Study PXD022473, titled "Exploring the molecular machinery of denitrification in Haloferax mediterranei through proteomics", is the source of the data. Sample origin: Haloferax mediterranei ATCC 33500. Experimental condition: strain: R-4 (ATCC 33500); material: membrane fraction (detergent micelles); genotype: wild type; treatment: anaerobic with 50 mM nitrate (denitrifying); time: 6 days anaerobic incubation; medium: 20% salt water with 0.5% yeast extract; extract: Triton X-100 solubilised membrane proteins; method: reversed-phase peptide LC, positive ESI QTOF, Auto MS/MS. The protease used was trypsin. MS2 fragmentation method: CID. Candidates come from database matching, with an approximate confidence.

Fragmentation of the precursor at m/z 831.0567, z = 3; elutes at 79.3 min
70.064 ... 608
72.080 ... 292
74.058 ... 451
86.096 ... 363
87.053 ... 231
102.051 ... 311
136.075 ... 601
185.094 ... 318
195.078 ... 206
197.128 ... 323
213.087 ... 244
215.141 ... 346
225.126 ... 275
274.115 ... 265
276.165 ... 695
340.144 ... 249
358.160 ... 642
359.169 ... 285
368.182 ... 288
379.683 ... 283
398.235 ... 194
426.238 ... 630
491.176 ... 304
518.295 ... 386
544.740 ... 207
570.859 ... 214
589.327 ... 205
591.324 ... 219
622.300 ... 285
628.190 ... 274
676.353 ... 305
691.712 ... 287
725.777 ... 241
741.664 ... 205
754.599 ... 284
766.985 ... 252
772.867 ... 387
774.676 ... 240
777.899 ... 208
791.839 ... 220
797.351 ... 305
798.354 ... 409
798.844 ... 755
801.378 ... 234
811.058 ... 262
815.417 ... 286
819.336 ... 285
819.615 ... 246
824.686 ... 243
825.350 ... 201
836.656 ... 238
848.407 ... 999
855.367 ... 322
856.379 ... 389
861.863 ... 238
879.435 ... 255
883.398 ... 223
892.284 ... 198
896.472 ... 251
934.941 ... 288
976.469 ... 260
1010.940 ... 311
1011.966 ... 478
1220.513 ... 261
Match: ELDLPTLNPDYDEQGDSAELTR (highly likely)
Mods: none; Elemental formula: C105H163N27O43; Explained intensity: 41%; Bonds covered: 10 of 21; From protein: FMN reductase (ssuE1, I3R8J6); Species: Haloferax mediterranei; Observed mass: 2490.148 Da; Order not fixed by the main ion series: E1-D3, P5-L7, P9-E13, G15-D16, E19-L20, T21-R22
Explained peaks:
70.064 → imm P
74.058 → imm T
86.096 → imm L/I
136.075 → imm Y
215.141 → a2+
225.126 → b2-H2O+
276.165 → y2+
340.144 → b3-H2O+
358.160 → b3+
491.176 → PDYD internal
518.295 → y4+
544.740 → y10-NH3++
589.327 → y5+
676.353 → y6+
798.354 → y14++
848.407 → y8+
855.367 → y15++
879.435 → b8-NH3+
896.472 → b8+
976.469 → y9+
1010.940 → y18++